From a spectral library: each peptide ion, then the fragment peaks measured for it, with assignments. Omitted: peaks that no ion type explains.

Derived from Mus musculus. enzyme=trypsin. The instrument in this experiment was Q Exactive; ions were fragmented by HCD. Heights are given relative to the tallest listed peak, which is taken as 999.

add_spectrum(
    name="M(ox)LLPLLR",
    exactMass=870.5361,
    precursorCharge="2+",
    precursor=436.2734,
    ms2={70.07: (238, "Imm-P"), 86.10: (491, "Imm-L/I"), 158.09: (42, "y1-NH3+"), 175.12: (288, "y1+"), 183.15: (88, "int. LP-CO"), 211.14: (114, "int. LP"), 249.67: (102, "y4++"), 261.12: (604, "b2+"), 271.18: (64, "y2-NH3+"), 288.20: (74, "y2+"), 324.23: (36, "int. LLP"), 401.29: (58, "y3+"), 481.31: (78, "y4-NH3+"), 498.34: (999, "y4+"), 611.42: (394, "y5+")}
)
How sure: almost certain

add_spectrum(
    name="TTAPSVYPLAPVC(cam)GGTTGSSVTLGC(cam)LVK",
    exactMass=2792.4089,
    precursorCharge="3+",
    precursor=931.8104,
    ms2={197.13: (217, "int. PV"), 211.14: (238, "int. PL"), 246.18: (248, "y2+"), 256.13: (350, "b3-H2O+"), 266.15: (382, "int. PSV-H2O"), 275.08: (147, "int. C(cam)GG"), 282.18: (363, "int. PLA"), 284.16: (317, "int. PSV"), 331.14: (162, "int. LGC(cam)"), 355.20: (118, "int. APSV"), 357.16: (284, "int. PVC(cam)"), 359.26: (135, "y3+"), 374.21: (99, "int. YPL"), 445.24: (193, "int. YPLA"), 447.22: (225, "int. PSVY"), 478.30: (135, "int. PLAPV"), 519.30: (274, "y4+"), 539.28: (269, "b6-H2O+"), 557.29: (192, "b6+"), 576.32: (852, "y5+"), 638.33: (106, "int. PLAPVC(cam)"), 657.36: (129, "int. PSVYPL"), 689.40: (392, "y6+"), 692.36: (98, "a7+"), 702.35: (429, "b7-H2O+"), 720.36: (278, "b7+"), 790.45: (999, "y7+"), 798.89: (104, "y16++"), 887.95: (184, "y18-H2O++"), 889.51: (394, "y8+"), 896.95: (605, "y18++"), 976.55: (473, "y9+"), 983.51: (229, "b10-H2O+"), 1001.53: (289, "b10+"), 1028.53: (88, "y21-H2O++"), 1037.53: (131, "y21++"), 1038.04: (194, "y21++ isotope"), 1063.58: (369, "y10+"), 1120.60: (883, "y11+"), 1221.65: (548, "y12+"), 1322.70: (108, "y13+"), 1379.72: (168, "y14+"), 1418.73: (95, "y15-H2O+"), 1436.74: (399, "y15+"), 1596.78: (394, "y16+"), 1775.88: (88, "y18-NH3+"), 1792.90: (279, "y18+")}
)
How sure: almost certain

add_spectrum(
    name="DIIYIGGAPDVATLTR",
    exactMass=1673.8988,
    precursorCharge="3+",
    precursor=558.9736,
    ms2={136.08: (367, "Imm-Y"), 175.12: (385, "y1+"), 201.12: (999, "a2+"), 229.12: (505, "b2+"), 342.20: (373, "b3+"), 490.30: (323, "y4+"), 561.33: (327, "y5+"), 660.40: (234, "y6+"), 872.48: (399, "y8+")}
)
How sure: almost certain

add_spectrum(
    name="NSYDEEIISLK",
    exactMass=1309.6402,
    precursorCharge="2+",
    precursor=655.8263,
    ms2={102.05: (88, "Imm-E"), 129.10: (207, "y1-H2O+"), 130.09: (182, "y1-NH3+"), 136.08: (999, "Imm-Y"), 147.11: (400, "y1+"), 173.13: (71, "int. IS-CO"), 174.09: (792, "a2+"), 184.07: (99, "b2-H2O+"), 185.06: (67, "b2-NH3+"), 201.12: (79, "int. IS"), 202.08: (550, "b2+"), 223.11: (397, "int. SY-CO"), 233.09: (62, "int. SY-H2O"), 241.08: (68, "int. EE-H2O"), 245.08: (154, "int. DE"), 251.10: (94, "int. SY"), 259.09: (131, "int. EE"), 260.20: (188, "y2+"), 279.10: (101, "int. YD"), 347.13: (150, "b3-H2O+"), 347.23: (780, "y3+"), 348.12: (89, "b3-NH3+"), 365.14: (195, "b3+"), 366.13: (55, "int. SYD"), 372.18: (63, "int. EEI"), 374.12: (272, "int. DEE"), 408.14: (57, "int. YDE"), 460.31: (458, "y4+"), 463.14: (55, "b4-NH3+"), 487.20: (219, "int. DEEI"), 537.18: (105, "int. YDEE"), 573.40: (256, "y5+"), 702.44: (259, "y6+"), 813.47: (76, "y7-H2O+"), 831.48: (341, "y7+"), 928.49: (106, "y8-H2O+"), 946.51: (851, "y8+"), 1091.56: (70, "y9-H2O+"), 1109.57: (471, "y9+"), 1196.60: (83, "y10+")}
)
How sure: almost certain

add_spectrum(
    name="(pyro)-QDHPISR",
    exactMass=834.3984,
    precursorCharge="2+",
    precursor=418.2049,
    ms2={60.04: (14, "Imm-S"), 70.07: (87, "Imm-P"), 84.04: (16, "a1+"), 86.10: (39, "Imm-L/I"), 110.07: (726, "Imm-H"), 112.09: (32, "Imm-R-NH3"), 158.09: (25, "y1-NH3+"), 175.12: (125, "y1+"), 183.15: (56, "int. PI-CO"), 211.14: (36, "int. PI"), 227.07: (10, "b2+"), 236.65: (85, "y4++"), 245.12: (42, "y2-NH3+"), 253.09: (13, "int. DH"), 262.15: (108, "y2+"), 296.17: (29, "y5-H2O++"), 298.17: (13, "int. PIS"), 305.18: (75, "y5++"), 336.13: (327, "a3+"), 346.11: (70, "b3-H2O+"), 358.21: (12, "y3-NH3+"), 364.12: (401, "b3+"), 375.23: (87, "y3+"), 409.20: (71, "prec-H2O++"), 454.28: (45, "y4-H2O+"), 455.26: (46, "y4-NH3+"), 461.18: (20, "b4+"), 472.29: (999, "y4+"), 546.27: (27, "a5+"), 574.26: (12, "b5+")}
)
How sure: almost certain

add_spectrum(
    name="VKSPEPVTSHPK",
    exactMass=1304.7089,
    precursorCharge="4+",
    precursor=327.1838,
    ms2={102.05: (549, "Imm-E"), 110.07: (866, "Imm-H"), 129.10: (999, "y1-H2O+"), 130.09: (110, "y1-NH3+"), 147.11: (217, "y1+"), 226.15: (228, "y2-H2O+"), 228.17: (110, "b2+"), 244.16: (798, "y2+"), 255.81: (108, "y7+++"), 313.19: (77, "int. KSP"), 314.13: (114, "int. SPE"), 315.20: (170, "b3+"), 381.22: (128, "y3+"), 383.21: (139, "y7++"), 412.25: (77, "b4+"), 425.21: (144, "int. VTSH"), 442.23: (328, "int. KSPE"), 468.26: (183, "y4+"), 569.30: (784, "y5+"), 668.37: (364, "y6+")}
)
How sure: almost certain